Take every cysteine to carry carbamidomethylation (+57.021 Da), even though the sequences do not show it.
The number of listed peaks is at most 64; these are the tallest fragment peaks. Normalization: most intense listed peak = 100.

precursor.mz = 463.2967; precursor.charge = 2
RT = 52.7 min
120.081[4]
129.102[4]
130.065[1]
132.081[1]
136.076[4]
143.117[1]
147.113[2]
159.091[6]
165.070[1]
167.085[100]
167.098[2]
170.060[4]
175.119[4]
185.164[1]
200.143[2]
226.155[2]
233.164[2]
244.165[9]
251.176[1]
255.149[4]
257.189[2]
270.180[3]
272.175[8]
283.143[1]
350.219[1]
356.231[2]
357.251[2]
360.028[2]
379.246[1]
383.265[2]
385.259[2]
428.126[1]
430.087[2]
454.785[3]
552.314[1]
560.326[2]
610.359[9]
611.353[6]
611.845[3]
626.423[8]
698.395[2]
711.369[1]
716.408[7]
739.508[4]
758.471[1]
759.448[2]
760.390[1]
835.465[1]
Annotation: 147.113 y1 | 244.165 y2 | 357.251 y3 | 626.423 y6 | 739.508 y7 | 129.102 y1-18 | 226.155 y2-18 | 272.175 a2 | 454.785 precursor-17^2 | 159.091 immonium W
Top candidate: WLGVLLPK, probability 99%
Formula: C47H76N10O9
Calculated monoisotopic mass: 924.5797 Da
Precursor mass error: -0.9 ppm
Share of listed intensity explained: 20%
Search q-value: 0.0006
Source protein: Beta-galactosidase (GLB1, P16278)
Position in protein: 161-168
Precursor neutral mass: 924.579 Da
Order not fixed by the main ion series: G3-L5

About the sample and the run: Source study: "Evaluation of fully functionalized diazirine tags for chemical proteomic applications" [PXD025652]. The sample originates from Homo sapiens. The digestion used trypsin. Spectra from Orbitrap Fusion Lumos, fragmentation method HCD.